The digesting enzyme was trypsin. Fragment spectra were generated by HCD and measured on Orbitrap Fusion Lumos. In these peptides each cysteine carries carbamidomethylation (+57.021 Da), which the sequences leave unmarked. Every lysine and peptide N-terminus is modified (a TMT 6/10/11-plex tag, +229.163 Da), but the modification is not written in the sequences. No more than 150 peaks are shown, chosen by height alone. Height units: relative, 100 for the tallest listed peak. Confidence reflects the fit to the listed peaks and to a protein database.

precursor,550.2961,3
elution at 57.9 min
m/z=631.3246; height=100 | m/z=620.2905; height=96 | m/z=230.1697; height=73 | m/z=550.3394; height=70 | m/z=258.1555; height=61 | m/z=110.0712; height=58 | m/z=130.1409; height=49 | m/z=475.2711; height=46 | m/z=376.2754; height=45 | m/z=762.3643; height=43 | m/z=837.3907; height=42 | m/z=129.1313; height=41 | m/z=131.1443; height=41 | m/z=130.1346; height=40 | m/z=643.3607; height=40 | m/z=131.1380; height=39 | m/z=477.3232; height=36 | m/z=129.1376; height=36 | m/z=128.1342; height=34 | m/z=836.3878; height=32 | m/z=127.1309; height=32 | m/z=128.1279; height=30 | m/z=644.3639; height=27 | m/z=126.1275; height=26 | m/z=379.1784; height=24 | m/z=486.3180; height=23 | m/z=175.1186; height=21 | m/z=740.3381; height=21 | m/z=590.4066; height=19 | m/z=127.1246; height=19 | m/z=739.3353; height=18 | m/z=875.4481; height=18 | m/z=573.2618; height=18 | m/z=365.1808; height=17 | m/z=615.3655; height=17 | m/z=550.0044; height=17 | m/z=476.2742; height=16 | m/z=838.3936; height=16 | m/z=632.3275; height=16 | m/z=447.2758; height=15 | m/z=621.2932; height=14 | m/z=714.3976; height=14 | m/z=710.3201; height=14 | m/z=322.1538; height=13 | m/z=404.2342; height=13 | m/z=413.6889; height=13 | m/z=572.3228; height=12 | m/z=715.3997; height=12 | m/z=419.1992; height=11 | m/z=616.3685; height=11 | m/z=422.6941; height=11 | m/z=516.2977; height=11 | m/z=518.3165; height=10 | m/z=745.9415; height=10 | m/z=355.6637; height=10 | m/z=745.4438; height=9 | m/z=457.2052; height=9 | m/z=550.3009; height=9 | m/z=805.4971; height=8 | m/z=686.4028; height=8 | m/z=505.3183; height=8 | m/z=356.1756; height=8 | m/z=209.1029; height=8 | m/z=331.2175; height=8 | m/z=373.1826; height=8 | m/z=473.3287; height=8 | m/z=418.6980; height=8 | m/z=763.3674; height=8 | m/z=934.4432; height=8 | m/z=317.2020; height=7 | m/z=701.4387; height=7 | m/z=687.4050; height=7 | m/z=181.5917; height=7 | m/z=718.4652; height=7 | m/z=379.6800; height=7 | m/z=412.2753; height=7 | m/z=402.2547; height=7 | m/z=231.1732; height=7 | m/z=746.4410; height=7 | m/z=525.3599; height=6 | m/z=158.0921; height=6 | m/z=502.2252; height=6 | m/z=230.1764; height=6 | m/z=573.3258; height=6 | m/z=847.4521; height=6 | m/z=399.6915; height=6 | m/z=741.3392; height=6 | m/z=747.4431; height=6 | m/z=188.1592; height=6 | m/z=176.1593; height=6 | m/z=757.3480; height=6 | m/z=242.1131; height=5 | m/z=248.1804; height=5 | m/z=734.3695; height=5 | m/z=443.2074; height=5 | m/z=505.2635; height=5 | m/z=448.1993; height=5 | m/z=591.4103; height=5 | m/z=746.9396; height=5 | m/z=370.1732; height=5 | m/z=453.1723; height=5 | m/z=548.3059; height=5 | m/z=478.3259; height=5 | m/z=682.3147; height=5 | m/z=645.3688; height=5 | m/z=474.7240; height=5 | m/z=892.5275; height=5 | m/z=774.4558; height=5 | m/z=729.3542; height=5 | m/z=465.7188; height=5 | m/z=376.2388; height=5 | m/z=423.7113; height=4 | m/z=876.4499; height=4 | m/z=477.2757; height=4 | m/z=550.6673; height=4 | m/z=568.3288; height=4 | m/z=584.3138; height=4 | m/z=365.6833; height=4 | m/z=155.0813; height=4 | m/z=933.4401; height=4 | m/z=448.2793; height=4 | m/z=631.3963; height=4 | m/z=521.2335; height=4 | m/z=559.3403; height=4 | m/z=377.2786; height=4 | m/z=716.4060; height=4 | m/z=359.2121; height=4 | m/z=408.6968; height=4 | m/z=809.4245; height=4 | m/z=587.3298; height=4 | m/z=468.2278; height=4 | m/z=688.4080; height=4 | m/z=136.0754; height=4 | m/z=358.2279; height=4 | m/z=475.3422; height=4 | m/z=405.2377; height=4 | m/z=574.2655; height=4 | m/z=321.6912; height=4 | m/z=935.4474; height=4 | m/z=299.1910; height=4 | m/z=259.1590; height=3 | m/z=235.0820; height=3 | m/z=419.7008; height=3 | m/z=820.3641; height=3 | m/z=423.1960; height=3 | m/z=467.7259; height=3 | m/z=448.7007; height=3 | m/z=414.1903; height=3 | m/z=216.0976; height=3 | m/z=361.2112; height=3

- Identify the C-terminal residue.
  Lysine, written K.

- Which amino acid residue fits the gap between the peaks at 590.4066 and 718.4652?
  The peaks are 128.0586 apart, matching glutamine (Q) with residue mass 128.0586.

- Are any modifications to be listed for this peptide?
  None.

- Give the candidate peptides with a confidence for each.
  1) MSGDHSSQLTK | 0.95

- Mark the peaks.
  620.2905: b4
230.1697: whole tag
110.0712: imm(H)
130.1409: reporter
376.2754: y1
129.1313: reporter
131.1443: reporter
130.1346: reporter
131.1380: reporter
477.3232: y2
129.1376: reporter
128.1342: reporter
127.1309: reporter
128.1279: reporter
126.1275: reporter
379.1784: b5 2+
590.4066: y3
127.1246: reporter
739.3353: b5-H2O
621.2932: b4 M+1
413.6889: b6-H2O 2+
422.6941: b6 2+
457.2052: b7-H2O 2+
805.4971: y5
701.4387: y4-NH3
718.4652: y4
379.6800: b5 2+ M+1
231.1732: whole tag M+1
757.3480: b5
505.2635: b3
591.4103: y3 M+1
370.1732: b5-H2O 2+
478.3259: y2 M+1
892.5275: y6
729.3542: a5
521.2335: b8-H2O 2+
377.2786: y1 M+1
423.1960: b6 2+ M+1
414.1903: b6-H2O 2+ M+1
361.2112: b1

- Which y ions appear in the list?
  y1, y2, y3, y4, y5 and y6.

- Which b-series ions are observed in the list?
  b1, b3, b4, b5 and b6.